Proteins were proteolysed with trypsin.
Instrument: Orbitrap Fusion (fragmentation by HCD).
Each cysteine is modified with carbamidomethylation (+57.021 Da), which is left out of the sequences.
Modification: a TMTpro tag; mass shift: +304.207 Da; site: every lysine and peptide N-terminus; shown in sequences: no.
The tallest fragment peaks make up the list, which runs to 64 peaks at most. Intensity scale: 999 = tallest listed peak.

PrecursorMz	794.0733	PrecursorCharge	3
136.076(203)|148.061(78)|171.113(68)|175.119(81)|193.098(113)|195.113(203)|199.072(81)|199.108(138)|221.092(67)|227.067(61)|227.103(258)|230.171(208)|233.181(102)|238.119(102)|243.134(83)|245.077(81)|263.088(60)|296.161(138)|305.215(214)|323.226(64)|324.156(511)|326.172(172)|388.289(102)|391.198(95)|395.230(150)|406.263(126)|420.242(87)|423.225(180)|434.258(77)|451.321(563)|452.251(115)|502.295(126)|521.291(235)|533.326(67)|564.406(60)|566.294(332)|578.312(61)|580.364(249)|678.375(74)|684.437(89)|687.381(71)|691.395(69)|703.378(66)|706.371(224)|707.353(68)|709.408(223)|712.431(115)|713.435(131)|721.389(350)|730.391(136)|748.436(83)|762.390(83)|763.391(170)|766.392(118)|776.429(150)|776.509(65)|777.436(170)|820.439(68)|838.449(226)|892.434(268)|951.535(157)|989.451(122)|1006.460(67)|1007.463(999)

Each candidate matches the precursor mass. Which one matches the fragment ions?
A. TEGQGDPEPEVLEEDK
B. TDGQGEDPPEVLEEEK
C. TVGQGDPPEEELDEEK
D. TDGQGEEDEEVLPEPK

It's B: TDGQGEDPPEVLEEEK. Matches among the b and y ions: 3 for A, 13 for B, 4 for C and 7 for D.

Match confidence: very high, 99%
Marked peaks: 305.22 (cleaved tag), 324.16 (int PPE), 326.17 (int PEV), 406.26 (b1), 423.23 (int PPEV), 451.32 (y1), 521.29 (b2), 578.31 (b3), 580.36 (y2), 678.38 (y9-H2O++), 687.38 (y9++), 691.40 (y3-H2O), 706.37 (b4), 709.41 (y3), 763.39 (b5), 820.44 (y4-H2O), 838.45 (y4), 892.43 (b6), 951.54 (y5), 989.45 (b7-H2O), 1007.46 (b7)